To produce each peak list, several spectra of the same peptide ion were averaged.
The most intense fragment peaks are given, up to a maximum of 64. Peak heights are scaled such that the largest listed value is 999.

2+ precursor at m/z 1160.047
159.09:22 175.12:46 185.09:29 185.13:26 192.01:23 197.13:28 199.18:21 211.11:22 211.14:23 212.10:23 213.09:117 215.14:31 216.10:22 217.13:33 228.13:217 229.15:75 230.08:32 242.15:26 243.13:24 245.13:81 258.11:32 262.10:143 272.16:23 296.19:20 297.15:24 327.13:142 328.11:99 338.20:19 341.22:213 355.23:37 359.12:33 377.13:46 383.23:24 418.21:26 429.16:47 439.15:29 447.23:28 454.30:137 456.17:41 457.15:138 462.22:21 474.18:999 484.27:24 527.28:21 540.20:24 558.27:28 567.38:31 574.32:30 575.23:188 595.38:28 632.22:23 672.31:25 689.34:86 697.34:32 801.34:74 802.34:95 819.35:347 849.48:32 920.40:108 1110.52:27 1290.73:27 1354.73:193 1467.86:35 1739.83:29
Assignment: VQILLSDN(deam)EDASLTPFTPDNE 0.99
Modifications: deamidation on N8
Molecular formula: C100H155N23O40
Calculated mass: 2318.0802 Da
Matched intensity: 71%
Backbone bonds with an ion: 10 of 20
Protein match: Exodeoxyribonuclease 7 small subunit (xseB, P0A8G9)
Protein positions: 60-80
Order not shown by the fragments: V1-Q2, S6-L13, P15-F16, N20-E21
Marked peaks: 185.09 (internal-PD-CO); 197.13 (internal-LT-H2O); 211.11 (b2-NH3); 213.09 (internal-PD); 215.14 (internal-LT); 217.13 (internal-PF-CO); 228.13 (b2); 230.08 (internal-DN); 242.15 (internal-QI); 245.13 (internal-PF); 262.10 (y2); 272.16 (internal-ASL); 327.13 (internal-PDN); 341.22 (b3); 355.23 (internal-QIL); 359.12 (y3-H2O); 377.13 (y3); 447.23 (internal-TPFT); 454.30 (b4); 456.17 (y4-H2O); 457.15 (y4-NH3); 474.18 (y4); 567.38 (b5); 575.23 (y5); 801.34 (y7-H2O); 819.35 (y7); 920.40 (y8); 1110.52 (b10-H2O)

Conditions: The material is from Escherichia coli. Note that fragmentation was by HCD.